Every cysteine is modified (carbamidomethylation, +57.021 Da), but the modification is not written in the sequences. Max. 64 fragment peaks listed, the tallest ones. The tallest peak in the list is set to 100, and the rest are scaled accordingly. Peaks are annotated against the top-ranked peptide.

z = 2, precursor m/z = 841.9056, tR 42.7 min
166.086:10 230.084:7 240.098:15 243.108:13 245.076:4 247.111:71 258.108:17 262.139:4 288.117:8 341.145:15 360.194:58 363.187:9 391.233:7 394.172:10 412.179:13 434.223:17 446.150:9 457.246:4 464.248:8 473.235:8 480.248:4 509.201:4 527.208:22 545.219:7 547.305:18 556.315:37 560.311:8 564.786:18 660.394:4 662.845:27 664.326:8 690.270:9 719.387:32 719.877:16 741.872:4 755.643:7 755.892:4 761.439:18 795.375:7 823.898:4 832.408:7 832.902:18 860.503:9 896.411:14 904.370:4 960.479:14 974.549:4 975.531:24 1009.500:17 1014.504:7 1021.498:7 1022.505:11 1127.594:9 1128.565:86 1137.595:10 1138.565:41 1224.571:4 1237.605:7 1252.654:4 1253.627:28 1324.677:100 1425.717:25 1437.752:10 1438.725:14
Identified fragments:
| m/z | ion |
|---|---|
| 240.098 | b2-H2O+ |
| 258.108 | b2+ |
| 262.139 | y2+ |
| 288.117 | int(TAD) |
| 341.145 | b3-H2O+ |
| 363.187 | y3+ |
| 412.179 | b4-H2O+ |
| 434.223 | y4+ |
| 527.208 | b5-H2O+ |
| 545.219 | b5+ |
| 547.305 | y5+ |
| 660.394 | y6+ |
| 662.845 | y12++ |
| 690.270 | b6-H2O+ |
| 761.439 | y7+ |
| 832.902 | precursor-H2O++ |
| 860.503 | y8+ |
| 904.370 | b8-H2O+ |
| 975.531 | y9+ |
| 1253.627 | y11+ |
| 1324.677 | y12+ |
| 1425.717 | y13+ |
Ranked matches:
  EQTADYN(deam)VTIIATDK, 99%
PTMs: deamidation on N7
Theoretical neutral mass: 1681.8047 Da
Mass error: -4.8 ppm
Matched intensity: 40%
Bonds covered: 12 of 14
Observed mass: 1681.797 Da
Order not shown by the fragments: E1-Q2, D14-K15

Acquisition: Origin (species): Homo sapiens. Enzymatic digestion was performed using trypsin. Fragmentation technique: HCD.